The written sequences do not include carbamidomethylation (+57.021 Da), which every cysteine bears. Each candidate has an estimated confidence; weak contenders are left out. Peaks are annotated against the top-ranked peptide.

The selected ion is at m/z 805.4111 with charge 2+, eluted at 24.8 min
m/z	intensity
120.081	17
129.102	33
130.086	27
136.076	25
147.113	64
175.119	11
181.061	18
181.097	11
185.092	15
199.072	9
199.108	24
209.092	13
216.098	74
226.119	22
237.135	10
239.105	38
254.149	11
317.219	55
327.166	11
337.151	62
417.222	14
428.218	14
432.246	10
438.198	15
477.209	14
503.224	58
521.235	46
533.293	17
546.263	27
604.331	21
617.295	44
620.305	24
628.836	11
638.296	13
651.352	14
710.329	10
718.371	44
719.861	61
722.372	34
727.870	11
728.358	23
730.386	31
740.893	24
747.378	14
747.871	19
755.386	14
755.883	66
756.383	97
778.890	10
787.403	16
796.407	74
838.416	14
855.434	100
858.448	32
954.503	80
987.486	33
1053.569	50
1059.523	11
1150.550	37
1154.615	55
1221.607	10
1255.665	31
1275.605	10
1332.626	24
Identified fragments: 129.102 y1-18 | 130.086 y1-17 | 147.113 y1 | 199.108 a2 | 209.092 b2-18 | 226.119 PQ internal | 237.135 VH internal | 317.219 y3 | 327.166 a3 | 337.151 b3-18 | 428.218 y8^2 | 432.246 y4 | 438.198 b4-18 | 533.293 y5 | 604.331 y6 | 638.296 b12-18^2 | 718.371 y7 | 740.893 y14^2 | 755.386 b7 | 796.407 parent-18^2 | 855.434 y8 | 954.503 y9 | 1053.569 y10 | 1059.523 b10-18 | 1154.615 y11 | 1255.665 y12 | 1275.605 b12-18 | 1332.626 b13-18
Candidates, best first:
- EPQTTVVHNATDGIK, near certain
Mods: none
Molecular formula: C68H112N20O25
Calculated mass: 1608.8107 Da
Explained intensity: 48%
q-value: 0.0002
Protein: Calcium/calmodulin-dependent protein kinase type II subunit gamma (CAMK2G, Q13555)
Protein's organism: Homo sapiens
Observed mass: 1608.808 Da
Residues whose order the peaks leave open: P2-Q3, G13-I14

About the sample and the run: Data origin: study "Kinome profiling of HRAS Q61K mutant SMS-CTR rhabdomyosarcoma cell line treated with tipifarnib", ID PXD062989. Origin (species): Homo sapiens. Sample details: strain: SMS-CTR; material: rhabdomyosarcoma cell line; genotype: HRAS Q61K mutant; extract: multiplexed kinase inhibitor bead enrichment. The digest was prepared with trypsin. MS instrument: Q Exactive HF | fragmentation: HCD.